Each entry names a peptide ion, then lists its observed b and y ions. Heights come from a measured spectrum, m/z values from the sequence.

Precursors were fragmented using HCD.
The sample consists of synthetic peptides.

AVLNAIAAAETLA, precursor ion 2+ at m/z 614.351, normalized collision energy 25
171.11 52 b2
203.14 100 y2
284.20 29 b3
304.19 27 y3
398.24 33 b4
433.23 16 y4
469.28 71 b5
575.30 11 y6
582.36 79 b6
646.34 21 y7
653.40 35 b7
724.44 63 b8
759.42 9 y8
795.47 60 b9
924.51 71 b10
1025.56 88 b11

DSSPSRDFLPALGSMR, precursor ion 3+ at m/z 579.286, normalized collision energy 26
175.12 4 y1
203.07 3 b2
282.15 1 y5^2+
366.20 92 y7^2+
393.19 4 y3
446.69 5 b8^2+
450.21 36 y4
503.24 7 b9^2+
551.76 6 b10^2+
563.30 29 y5
587.28 6 b11^2+
634.33 20 y6
723.88 23 y13^2+
731.39 100 y7
745.31 3 b7
767.40 11 y14^2+
892.38 36 b8
1005.46 62 b9
1173.55 7 b11

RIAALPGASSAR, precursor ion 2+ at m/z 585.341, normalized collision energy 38
175.12 87 y1
246.16 9 y2
270.19 5 b2
311.71 2 b6^2+
323.17 9 y7^2+
333.19 5 y3
340.22 8 b7^2+
341.23 5 b3
375.73 7 b8^2+
412.27 16 b4
420.22 4 y4
491.26 3 y5
525.35 73 b5
548.28 8 y6
645.33 100 y7
679.42 29 b7
750.46 23 b8
758.42 20 y8
829.45 21 y9
837.49 15 b9
900.49 66 y10
924.53 17 b10
995.56 17 b11
1013.57 61 y11

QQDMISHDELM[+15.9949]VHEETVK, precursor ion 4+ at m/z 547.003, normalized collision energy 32
147.11 100 y1
246.18 14 y2
347.23 14 y3
371.69 59 y6^2+
421.22 8 y7^2+
476.27 22 y4
494.74 14 y8^2+
494.90 33 y12^3+
523.91 81 y13^3+
551.28 15 y9^2+
561.61 71 y14^3+
605.31 88 y5
615.81 5 y10^2+
643.63 76 y16^3+
673.32 43 y11^2+
680.30 15 b17^3+
686.32 8 y17^3+
741.85 21 y12^2+
742.37 87 y6
785.36 43 y13^2+
841.44 28 y7
841.91 9 y14^2+

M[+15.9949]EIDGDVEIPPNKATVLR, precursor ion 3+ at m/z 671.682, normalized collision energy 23
175.12 6 y1
277.09 28 b2
390.17 26 b3
498.30 80 y9^2+
505.20 6 b4
554.85 10 y10^2+
619.37 10 y11^2+
668.90 13 y12^2+
726.41 5 y13^2+
754.93 32 y14^2+
812.44 100 y15^2+
863.42 4 b16^2+
868.98 84 y16^2+
898.55 4 y8
905.36 6 b8
933.50 10 y17^2+
995.60 25 y9
1018.44 5 b9

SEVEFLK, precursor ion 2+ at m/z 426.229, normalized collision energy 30
147.11 15 y1
217.08 58 b2
260.20 21 y2
316.15 3 b3
318.19 2 y5^2+
407.27 27 y3
445.19 1 b4
536.31 29 y4
592.26 1 b5
635.38 100 y5
764.42 10 y6

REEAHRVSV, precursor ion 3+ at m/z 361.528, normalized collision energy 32
118.09 22 y1
205.12 23 y2
286.15 53 b2
299.18 24 y5^2+
390.20 66 b6^2+
415.19 100 b3
460.29 58 y4
486.23 37 b4
597.35 32 y5

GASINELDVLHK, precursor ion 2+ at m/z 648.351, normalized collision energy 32
129.07 8 b2
147.11 13 y1
216.10 37 b3
284.17 33 y2
329.18 2 b4
397.26 17 y3
484.26 14 y8^2+
496.32 14 y4
540.81 7 y9^2+
572.27 2 b6
584.32 10 y10^2+
611.35 22 y5
685.35 2 b7
724.44 34 y6
800.38 1 b8
853.48 31 y7
967.52 100 y8
1080.60 8 y9
1149.59 4 b11
1167.64 6 y10

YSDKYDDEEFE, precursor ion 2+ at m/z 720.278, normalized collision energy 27
148.06 41 y1
251.10 7 b2
295.13 86 y2
366.13 3 b3
424.17 3 y3
444.17 2 b7^2+
494.22 5 b4
508.70 8 b8^2+
553.21 1 y4
573.22 19 b9^2+
646.75 3 b10^2+
657.29 8 b5
668.24 1 y5
772.31 9 b6
887.34 14 b7
946.33 2 y7
1016.38 26 b8
1074.43 2 y8
1145.43 100 b9
1189.45 7 y9
1276.49 5 y10
1292.50 14 b10

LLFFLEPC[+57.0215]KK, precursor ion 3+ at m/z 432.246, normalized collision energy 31
147.11 14 y1
227.18 22 b2
266.65 4 y4^2+
275.21 11 y2
374.24 9 b3
387.71 5 y6^2+
435.24 8 y3
461.25 32 y7^2+
532.29 100 y4
534.78 33 y8^2+
591.32 8 y9^2+
661.33 28 y5
774.42 58 y6
921.49 29 y7
1068.55 5 y8

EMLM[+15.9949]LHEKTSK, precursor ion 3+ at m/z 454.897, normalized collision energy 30
147.11 70 y1
234.14 19 y2
335.19 20 y3
365.20 53 y6^2+
421.74 49 y7^2+
495.26 100 y8^2+
551.80 96 y9^2+
592.33 28 y5
617.32 10 y10^2+
729.39 27 y6
842.47 19 y7

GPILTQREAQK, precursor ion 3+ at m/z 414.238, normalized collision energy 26
147.11 5 y1
155.08 31 b2
268.17 10 b3
275.17 1 y2
316.18 1 y5^2+
346.21 2 y3
380.21 4 y6^2+
381.25 1 b4
430.73 41 y7^2+
487.27 100 y8^2+
543.82 95 y9^2+
592.34 4 y10^2+
631.35 1 y5
759.41 1 y6
860.46 5 y7
973.54 1 y8